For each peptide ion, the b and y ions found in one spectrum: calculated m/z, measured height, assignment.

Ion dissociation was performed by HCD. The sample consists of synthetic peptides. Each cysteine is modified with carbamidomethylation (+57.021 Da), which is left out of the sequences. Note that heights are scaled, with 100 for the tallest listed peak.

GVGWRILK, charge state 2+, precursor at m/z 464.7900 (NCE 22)
147.113 32 y1+
157.097 32 b2+
214.119 6 b3+
260.197 9 y2+
335.195 2 b6++
358.234 4 y5++
386.745 55 y6++
391.737 6 b7++
436.279 9 y7++
529.382 8 y4+
556.299 3 b5+
669.383 13 b6+
715.461 6 y5+
772.483 100 y6+
782.467 59 b7+

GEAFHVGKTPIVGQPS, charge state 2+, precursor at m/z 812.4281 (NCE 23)
106.050 1 y1+
187.071 1 b2+
203.103 64 y2+
258.108 3 b3+
331.161 2 y3+
388.183 5 y4+
405.177 1 b4+
487.251 5 y5+
512.764 1 b10++
542.236 9 b5+
569.306 2 b11++
610.343 10 y12++
618.840 7 b12++
641.304 20 b6+
647.351 2 b13++
683.878 3 y13++
697.388 18 y7+
698.326 2 b7+
711.380 100 b14++
719.396 5 y14++
759.907 8 b15++
798.436 2 y8+
826.421 4 b8+
926.531 1 y9+
927.468 7 b9+
983.552 13 y10+
1024.521 1 b10+
1082.620 6 y11+
1137.605 7 b11+
1219.679 3 y12+
1236.674 11 b12+
1293.695 3 b13+
1421.754 19 b14+

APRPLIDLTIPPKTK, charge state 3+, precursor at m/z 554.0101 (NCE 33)
147.113 14 y1+
169.097 2 b2+
248.160 3 y2+
268.171 1 b5++
285.684 14 y5++
376.255 2 y3+
382.227 9 b7++
438.769 5 b8++
473.308 12 y4+
489.293 11 b9++
535.335 9 b5+
570.361 100 y5+
648.419 9 b6+
683.445 7 y6+
763.446 36 b7+
784.493 6 y7+
876.530 10 b8+
977.578 19 b9+
1090.662 3 b10+